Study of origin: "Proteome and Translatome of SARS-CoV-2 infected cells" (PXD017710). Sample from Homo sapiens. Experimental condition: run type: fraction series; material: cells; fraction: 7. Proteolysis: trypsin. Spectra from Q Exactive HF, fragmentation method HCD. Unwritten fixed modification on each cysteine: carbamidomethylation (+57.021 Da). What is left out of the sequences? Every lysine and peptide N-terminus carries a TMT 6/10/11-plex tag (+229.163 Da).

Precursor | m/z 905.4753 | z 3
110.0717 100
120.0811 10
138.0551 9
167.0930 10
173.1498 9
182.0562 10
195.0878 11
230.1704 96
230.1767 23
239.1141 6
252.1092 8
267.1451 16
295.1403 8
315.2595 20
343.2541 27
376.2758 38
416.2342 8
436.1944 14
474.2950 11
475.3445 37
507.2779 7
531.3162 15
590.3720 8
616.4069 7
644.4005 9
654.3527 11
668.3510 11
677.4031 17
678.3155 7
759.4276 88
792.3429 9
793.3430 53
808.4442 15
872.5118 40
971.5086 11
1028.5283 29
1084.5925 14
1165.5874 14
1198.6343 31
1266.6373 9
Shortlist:
- IMGLDLPDGGHLTHGYMSDVK 0.99
PTMs: only the fixed ones; Elemental formula: C114[13C]8H194N28[15N]2O35S2; Theoretical neutral mass: 2713.3973 Da; Cleavages seen: 18 of 20; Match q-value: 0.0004; Protein's organism: Homo sapiens; Precursor neutral mass: 2713.404 Da; Stretches of unproven order: P7-D8
Fragment annotation: {"y1": 376.2758, "y2": 475.3445, "y3": 590.3720, "y4": 677.4031, "y5": 808.4442, "y6": 971.5086, "y7": 1028.5283, "y8": 1165.5874, "y9": 1266.6373, "b1": 343.2541, "b2": 474.2950, "b3": 531.3162, "b4": 644.4005, "b5": 759.4276, "b6": 872.5118, "b8": 1084.5925, "b10": 1198.6343, "b11++": 668.3510, "a1": 315.2595, "a4": 616.4069, "int(GH-CO)": 167.0930, "int(GH)": 195.0878, "int(TH)": 239.1141, "int(GGH)": 252.1092, "imm H": 110.0717, "tag ion": 230.1704}